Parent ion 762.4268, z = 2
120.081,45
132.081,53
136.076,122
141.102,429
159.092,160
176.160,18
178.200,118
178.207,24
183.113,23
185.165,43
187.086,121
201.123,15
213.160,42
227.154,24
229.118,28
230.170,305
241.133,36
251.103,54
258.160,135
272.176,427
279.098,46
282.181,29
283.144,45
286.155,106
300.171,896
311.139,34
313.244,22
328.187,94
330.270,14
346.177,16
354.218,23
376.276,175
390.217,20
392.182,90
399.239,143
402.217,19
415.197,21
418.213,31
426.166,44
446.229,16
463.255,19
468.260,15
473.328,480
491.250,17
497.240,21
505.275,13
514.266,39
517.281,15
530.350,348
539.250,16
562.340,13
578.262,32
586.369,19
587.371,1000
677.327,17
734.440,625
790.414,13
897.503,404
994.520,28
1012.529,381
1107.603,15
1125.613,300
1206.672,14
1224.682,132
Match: IWVLDYFGGPK(+229.16) 0.99
Mods: a TMT 6/10/11-plex tag on K11 | Molecular formula: C73[13C]4H111N14[15N]O17 | Calculated mass: 1522.8387 Da | Error: +0.2 ppm | Intensity explained: 85% | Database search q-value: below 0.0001 | Measured neutral mass: 1522.839 Da
Peak identities:
imm F	120.08
imm Y	136.08
imm W	159.09
int(VL-CO)	185.17
int(LD-CO)	201.12
int(VL)	213.16
int(LD)	229.12
intact tag	230.17
int(DY-CO)	251.10
int(WV-CO)	258.16
a2	272.18
int(DY)	279.10
int(YF-CO)	283.14
int(WV)	286.16
b2	300.17
int(YF)	311.14
int(VLD)	328.19
y1	376.28
int(LDY)	392.18
b3	399.24
int(DYF)	426.17
y2	473.33
int(VLDY)	491.25
int(WVLD)	514.27
y3	530.35
int(LDYF)	539.25
y4	587.37
y5	734.44
b6	790.41
y6	897.50
y7	1012.53
y8-H2O	1107.60
y8	1125.61
y9-H2O	1206.67
y9	1224.68

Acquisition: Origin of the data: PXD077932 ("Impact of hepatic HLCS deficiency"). The sample was taken from Mus musculus. Experimental condition: run type: fraction series; material: liver; genotype: Hlcs floxed; time: 24 h fasted; tmt mix: eGFP-injected control and iCre-injected Hlcs liver knockout; fraction: 12. Protein digestion was performed with trypsin. Fragmentation by HCD; spectra measured on Orbitrap Fusion Lumos.